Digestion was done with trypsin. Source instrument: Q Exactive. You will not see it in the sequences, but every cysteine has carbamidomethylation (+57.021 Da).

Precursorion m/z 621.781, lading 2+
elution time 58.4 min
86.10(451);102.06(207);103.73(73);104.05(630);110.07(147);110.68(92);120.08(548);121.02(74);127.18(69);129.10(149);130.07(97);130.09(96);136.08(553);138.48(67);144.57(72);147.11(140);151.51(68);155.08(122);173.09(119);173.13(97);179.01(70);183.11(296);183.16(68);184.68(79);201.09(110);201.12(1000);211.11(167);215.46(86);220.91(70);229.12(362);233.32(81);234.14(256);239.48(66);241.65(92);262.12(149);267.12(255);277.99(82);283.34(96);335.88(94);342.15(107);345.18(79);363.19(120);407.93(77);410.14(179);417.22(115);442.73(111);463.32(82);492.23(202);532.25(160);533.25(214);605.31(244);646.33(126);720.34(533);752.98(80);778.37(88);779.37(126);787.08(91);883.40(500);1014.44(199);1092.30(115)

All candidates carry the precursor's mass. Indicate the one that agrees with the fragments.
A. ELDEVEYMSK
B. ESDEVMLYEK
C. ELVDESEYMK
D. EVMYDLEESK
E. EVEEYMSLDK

D; EVMYDLEESK. Per candidate, the matched b and y ions number 2 for A, 1 for B, 1 for C, 9 for D and 3 for E.

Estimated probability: 99%
Assigned peaks:
y1 147.11
y2 234.14
y3 363.19
y4 492.23
y5 605.31
y6 720.34
y7 883.40
y8 1014.44
b2 229.12
y1-H2O 129.10
y1-NH3 130.09
y3-H2O 345.18
b2-H2O 211.11
b3-H2O 342.15
a1 102.06
a2 201.12
int. MYD 410.14
L/I immonium 86.10
M immonium 104.05
Y immonium 136.08